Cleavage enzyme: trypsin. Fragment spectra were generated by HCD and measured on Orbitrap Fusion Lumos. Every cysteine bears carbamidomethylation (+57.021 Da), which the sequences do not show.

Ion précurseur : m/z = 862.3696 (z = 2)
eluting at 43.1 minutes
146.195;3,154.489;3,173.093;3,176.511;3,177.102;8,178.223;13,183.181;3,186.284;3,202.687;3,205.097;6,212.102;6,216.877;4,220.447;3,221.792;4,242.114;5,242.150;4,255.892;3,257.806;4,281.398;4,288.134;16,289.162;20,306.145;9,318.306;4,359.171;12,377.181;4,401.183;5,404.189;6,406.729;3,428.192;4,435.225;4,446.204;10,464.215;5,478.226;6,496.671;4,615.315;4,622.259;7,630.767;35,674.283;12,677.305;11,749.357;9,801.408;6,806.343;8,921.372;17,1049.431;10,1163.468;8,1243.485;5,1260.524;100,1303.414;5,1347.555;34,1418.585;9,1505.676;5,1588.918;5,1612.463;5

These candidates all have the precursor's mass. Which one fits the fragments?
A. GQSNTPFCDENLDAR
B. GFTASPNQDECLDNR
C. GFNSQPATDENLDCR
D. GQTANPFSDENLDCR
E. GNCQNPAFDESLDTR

B, GFTASPNQDECLDNR.

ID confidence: 99%
Peaks accounted for:
1260.52 y(10)
630.77 y(10)++
1347.56 y(11)
289.16 y(2)
921.37 y(7)
288.13 b(3)-H2O
674.28 y(11)++
359.17 b(4)-H2O
677.31 y(5)
446.20 b(5)-H2O
1049.43 y(8)
306.15 b(3)
1418.59 y(12)
1163.47 y(9)
177.10 a(2)
806.34 y(6)
622.26 y(10)-NH3++
212.10 PN internal
404.19 y(3)
205.10 b(2)
464.22 b(5)
377.18 b(4)
173.09 TA internal